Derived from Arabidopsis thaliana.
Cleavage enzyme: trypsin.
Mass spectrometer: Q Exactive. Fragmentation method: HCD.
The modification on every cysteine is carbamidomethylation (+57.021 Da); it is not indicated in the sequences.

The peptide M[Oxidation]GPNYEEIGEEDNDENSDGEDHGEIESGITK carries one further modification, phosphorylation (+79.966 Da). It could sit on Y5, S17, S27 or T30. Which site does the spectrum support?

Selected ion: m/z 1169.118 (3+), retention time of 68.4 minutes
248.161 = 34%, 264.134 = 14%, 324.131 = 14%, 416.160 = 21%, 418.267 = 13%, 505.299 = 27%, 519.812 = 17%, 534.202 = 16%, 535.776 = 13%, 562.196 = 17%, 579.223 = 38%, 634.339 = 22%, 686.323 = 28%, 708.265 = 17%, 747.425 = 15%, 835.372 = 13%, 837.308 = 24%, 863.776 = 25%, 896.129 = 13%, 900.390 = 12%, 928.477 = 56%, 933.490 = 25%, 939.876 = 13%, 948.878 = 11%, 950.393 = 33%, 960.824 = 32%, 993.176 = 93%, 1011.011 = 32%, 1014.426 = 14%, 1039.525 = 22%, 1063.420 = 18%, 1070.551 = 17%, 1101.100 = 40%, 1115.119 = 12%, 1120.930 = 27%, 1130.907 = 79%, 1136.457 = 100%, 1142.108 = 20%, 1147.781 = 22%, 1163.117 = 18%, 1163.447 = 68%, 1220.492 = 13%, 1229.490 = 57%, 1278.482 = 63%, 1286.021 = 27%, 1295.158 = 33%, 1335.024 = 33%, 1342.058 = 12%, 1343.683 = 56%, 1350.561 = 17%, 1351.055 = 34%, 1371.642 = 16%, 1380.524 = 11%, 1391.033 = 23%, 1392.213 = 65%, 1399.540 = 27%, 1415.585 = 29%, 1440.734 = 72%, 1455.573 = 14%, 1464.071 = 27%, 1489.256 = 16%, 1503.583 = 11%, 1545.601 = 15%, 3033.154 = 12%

The modified site is S17, giving M[Oxidation]GPNYEEIGEEDNDENS[Phospho]DGEDHGEIESGITK. Modification at S17 explains y5 at 505.299, y13^2+ at 686.323 and y9 at 933.490; modification at S27 does not. Ion(s) b5 at 579.223, b8 at 950.393 and y23^2+ at 1278.482: match for S17, no match for Y5. y2 at 248.161, y5 at 505.299 and y13^2+ at 686.323 will fit S17 but will not fit T30.

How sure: 99%
Assigned peaks: {"248.161": "y2", "324.131": "internal HGE", "416.160": "b4", "418.267": "y4", "505.299": "y5", "535.776": "y10^2+", "562.196": "b5-NH3", "579.223": "b5", "634.339": "y6", "686.323": "y13^2+", "708.265": "b6", "747.425": "y7", "835.372": "y16-H3PO4^2+", "837.308": "b7", "933.490": "y9", "939.876": "y17-H2O^2+", "948.878": "y17^2+", "950.393": "b8", "1014.426": "y19-H3PO4^2+", "1063.420": "y19^2+", "1070.551": "y10", "1101.100": "y29^3+", "1120.930": "y20^2+", "1136.457": "b10", "1147.781": "p-CH4SO^3+", "1163.117": "p-H2O^3+", "1163.447": "p-NH3^3+", "1229.490": "y23-H3PO4^2+", "1278.482": "y23^2+", "1335.024": "y24^2+", "1350.561": "y25-H3PO4^2+", "1351.055": "y25-H3PO4^2+ isotope", "1371.642": "y13", "1380.524": "b12", "1391.033": "y25-NH3^2+", "1399.540": "y25^2+", "1464.071": "y26^2+", "1545.601": "y27^2+"}